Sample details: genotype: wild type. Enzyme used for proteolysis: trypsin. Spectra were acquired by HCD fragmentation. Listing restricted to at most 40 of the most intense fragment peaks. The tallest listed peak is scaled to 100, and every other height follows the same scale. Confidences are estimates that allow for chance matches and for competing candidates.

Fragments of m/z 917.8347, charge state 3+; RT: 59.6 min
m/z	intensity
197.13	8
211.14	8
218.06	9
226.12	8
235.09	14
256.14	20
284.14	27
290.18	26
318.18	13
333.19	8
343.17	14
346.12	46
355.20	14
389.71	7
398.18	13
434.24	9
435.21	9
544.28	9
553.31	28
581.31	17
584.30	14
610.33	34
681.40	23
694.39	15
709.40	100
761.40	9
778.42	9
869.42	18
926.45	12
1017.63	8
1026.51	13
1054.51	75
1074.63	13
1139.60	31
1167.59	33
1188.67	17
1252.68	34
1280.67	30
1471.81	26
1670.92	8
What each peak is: 211.14 int PI | 218.06 int C[+57.0215]G | 256.14 int PW-CO | 284.14 int PW | 333.19 y2 | 343.17 b2 | 346.12 int C[+57.0215]GQ | 355.20 b6++ | 398.18 int PWN | 434.24 y3 | 435.21 b7++ | 553.31 b4 | 581.31 y4 | 584.30 b10++ | 610.33 b5 | 681.40 a6 | 694.39 y5 | 709.40 b6 | 869.42 b7 | 926.45 b8 | 1026.51 a9 | 1054.51 b9 | 1074.63 y9 | 1139.60 a10 | 1167.59 b10 | 1188.67 y10 | 1252.68 a11 | 1280.67 b11 | 1471.81 y12
Proposed sequence: [+57.0215]-REPIGVC[+57.0215]GQIIPWNGPLIIFTWK - moderate, 70%; else other - very weak, 30%